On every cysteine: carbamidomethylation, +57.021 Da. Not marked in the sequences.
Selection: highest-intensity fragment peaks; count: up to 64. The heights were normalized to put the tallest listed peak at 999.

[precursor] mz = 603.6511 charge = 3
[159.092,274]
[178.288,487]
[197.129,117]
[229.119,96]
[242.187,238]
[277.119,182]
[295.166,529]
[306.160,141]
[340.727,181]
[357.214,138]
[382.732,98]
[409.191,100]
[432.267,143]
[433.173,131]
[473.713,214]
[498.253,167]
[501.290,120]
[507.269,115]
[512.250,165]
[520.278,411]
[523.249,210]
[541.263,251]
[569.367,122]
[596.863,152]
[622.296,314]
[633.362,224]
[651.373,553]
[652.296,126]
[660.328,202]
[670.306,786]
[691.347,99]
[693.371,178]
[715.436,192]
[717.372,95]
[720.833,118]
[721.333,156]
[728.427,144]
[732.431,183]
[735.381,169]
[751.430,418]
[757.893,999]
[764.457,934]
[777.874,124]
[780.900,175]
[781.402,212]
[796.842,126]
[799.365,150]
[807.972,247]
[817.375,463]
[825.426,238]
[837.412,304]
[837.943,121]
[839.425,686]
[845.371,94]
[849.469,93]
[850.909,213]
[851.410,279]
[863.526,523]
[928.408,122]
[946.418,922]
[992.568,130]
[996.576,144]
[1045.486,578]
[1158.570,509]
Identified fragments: 229.12 internal EV; 242.19 internal IK; 277.12 internal EF; 295.17 y2; 357.21 internal KVE; 382.73 y6 2+; 432.27 y7 2+; 520.28 internal KVEY; 523.25 b6-H2O; 541.26 b6; 633.36 y5-H2O; 651.37 y5; 652.30 b7-H2O; 670.31 b7; 693.37 b13 2+; 757.89 b14 2+; 764.46 y6; 799.37 b8-H2O; 817.38 b8; 839.43 b15 2+; 863.53 y7; 928.41 b9-H2O; 946.42 b9; 992.57 y8; 1045.49 b10; 1158.57 b11
Best hit: TPGGEVEFEVIKVEYL - 80% / PTGGEVEFEVIKVEYL - 15%
These differ by one swap of neighbours.
Precursor neutral mass: 1807.931 Da

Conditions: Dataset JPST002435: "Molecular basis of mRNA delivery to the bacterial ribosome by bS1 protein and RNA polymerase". Sample organism: Escherichia coli. Conditions of this sample: fraction: peptide SEC fraction 8. Proteins were digested with trypsin. The mass spectrometer used was Orbitrap Fusion Lumos, with HCD as the fragmentation method.